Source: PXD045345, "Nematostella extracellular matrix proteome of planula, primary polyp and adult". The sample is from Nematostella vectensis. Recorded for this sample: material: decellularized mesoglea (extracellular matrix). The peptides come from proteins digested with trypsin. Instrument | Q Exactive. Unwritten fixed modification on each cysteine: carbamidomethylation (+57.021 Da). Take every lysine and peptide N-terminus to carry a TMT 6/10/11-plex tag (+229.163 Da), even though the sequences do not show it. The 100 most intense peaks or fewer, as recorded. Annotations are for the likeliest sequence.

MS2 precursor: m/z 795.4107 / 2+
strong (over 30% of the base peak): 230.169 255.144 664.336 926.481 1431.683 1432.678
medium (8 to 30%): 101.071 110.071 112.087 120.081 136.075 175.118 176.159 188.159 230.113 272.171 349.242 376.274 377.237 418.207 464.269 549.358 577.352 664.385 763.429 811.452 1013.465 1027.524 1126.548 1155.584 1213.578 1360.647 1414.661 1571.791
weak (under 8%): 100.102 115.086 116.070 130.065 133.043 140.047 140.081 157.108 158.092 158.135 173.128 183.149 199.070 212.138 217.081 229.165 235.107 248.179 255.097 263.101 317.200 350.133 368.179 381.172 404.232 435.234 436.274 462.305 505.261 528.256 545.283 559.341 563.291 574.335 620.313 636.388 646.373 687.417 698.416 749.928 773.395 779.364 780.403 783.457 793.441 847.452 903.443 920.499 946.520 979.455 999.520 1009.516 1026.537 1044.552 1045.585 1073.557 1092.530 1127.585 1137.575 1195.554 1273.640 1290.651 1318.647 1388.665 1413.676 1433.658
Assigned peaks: 175.12 y1 | 272.17 y2 | 435.23 y3 | 563.29 y4 | 664.34 y5 | 779.36 y6 | 1013.47 y8 | 1126.55 y9 | 1213.58 y10 | 377.24 b1 | 464.27 b2 | 577.35 b3 | 664.39 b4 | 811.45 b5 | 926.48 b6 | 1027.52 b7 | 1155.58 b8 | 1318.65 b9 | 157.11 y1-18 | 158.09 y1-17 | 255.14 y2-17 | 418.21 y3-17 | 545.28 y4-18 | 559.34 b3-18 | 646.37 b4-18 | 793.44 b5-18 | 1009.52 b7-18 | 1137.58 b8-18 | 349.24 a1 | 436.27 a2 | 549.36 a3 | 636.39 a4 | 783.46 a5 | 1127.59 a8 | 1290.65 a9 | 199.07 int(DT-18) | 217.08 int(DT) | 230.11 int(TQ) | 235.11 int(SF) | 263.10 int(FD) | 350.13 int(SFD) | 101.07 imm Q | 112.09 imm R-17 | 120.08 imm F | 136.08 imm Y | 230.17 intact tag
Suggested sequence: FSLSFDTQYPR
Probability: 99%
PTMs: only the fixed ones
Formula: C71[13C]4H109N16[15N]O21
Error: -1.3 ppm
Cleavages seen: 10 of 10
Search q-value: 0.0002
Species: Nematostella vectensis
Measured neutral mass: 1588.807 Da